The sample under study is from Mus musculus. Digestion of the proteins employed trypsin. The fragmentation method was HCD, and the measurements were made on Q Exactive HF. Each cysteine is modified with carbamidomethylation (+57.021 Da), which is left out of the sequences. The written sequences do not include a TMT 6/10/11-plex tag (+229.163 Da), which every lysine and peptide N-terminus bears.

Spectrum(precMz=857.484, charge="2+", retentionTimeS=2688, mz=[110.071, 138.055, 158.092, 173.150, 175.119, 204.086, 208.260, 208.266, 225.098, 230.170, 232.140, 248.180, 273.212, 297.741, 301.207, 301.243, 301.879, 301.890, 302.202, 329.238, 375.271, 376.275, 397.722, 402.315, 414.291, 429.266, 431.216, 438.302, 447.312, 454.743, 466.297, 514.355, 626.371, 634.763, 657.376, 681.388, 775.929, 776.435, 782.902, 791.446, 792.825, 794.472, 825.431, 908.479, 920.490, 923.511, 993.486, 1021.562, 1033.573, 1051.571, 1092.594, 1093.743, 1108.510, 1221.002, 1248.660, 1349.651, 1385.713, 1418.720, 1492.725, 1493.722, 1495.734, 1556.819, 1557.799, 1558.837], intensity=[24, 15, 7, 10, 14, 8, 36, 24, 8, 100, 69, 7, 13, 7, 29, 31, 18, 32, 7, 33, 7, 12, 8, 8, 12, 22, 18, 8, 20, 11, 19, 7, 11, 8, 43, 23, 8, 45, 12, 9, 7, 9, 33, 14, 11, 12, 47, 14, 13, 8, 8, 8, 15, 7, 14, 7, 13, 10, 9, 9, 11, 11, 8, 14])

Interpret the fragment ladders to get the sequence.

A precursor at m/z 857.484 with charge 2+ means a neutral mass of 1712.953 Da.

y ladder, read from the C-terminal end, beginning with water plus a proton (19.018):
y1 376.275: +357.257 = K(+229.16)
y2 447.312: +71.037 = A
y(n) 791.446: +344.134 = a gap, not read here
y(n) 920.490: +129.044 = E
y(n) 1033.573: +113.083 = L/I
y(n) 1248.660: +215.087 = a mass that would fit N + T, or Q + S
y(n) 1385.713: +137.053 = H
MH+ minus the last y ion: 328.25 = V with the terminal +229.16

With a proton (1.007) as the starting point, the b ladder from the N-terminus reads:
b1 329.238: +328.231 = V with the terminal +229.16
b2 466.297: +137.059 = H
b4 681.388: +215.091 = a mass that would fit N + T, or Q + S
b5 794.472: +113.084 = L/I
b6 923.511: +129.039 = E
b7 1051.571: +128.060 = Q

b 1051.571 plus y 447.312 differs from the neutral mass plus two protons by 216.09 = a mass that would fit D + T, or E + S

These steps get as far as VH[215.091 Da]LEQ[216.09 Da]AK, leaving the gaps open. L = Leu or Ile.

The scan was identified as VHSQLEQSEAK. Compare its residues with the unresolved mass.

215.091 Da is SQ, whose residues add up to 215.091.
216.09 Da is SE, whose residues add up to 216.075.
Peptide mass: 1712.946 Da (calculated).

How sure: very strong
What each peak is: 110.071 = imm(H), 230.170 = intact tag, 301.243 = a1, 329.238 = b1, 376.275 = y1, 438.302 = a2, 447.312 = y2, 466.297 = b2, 681.388 = b4, 791.446 = y5, 794.472 = b5, 920.490 = y6, 923.511 = b6, 1033.573 = y7, 1051.571 = b7, 1248.660 = y9, 1385.713 = y10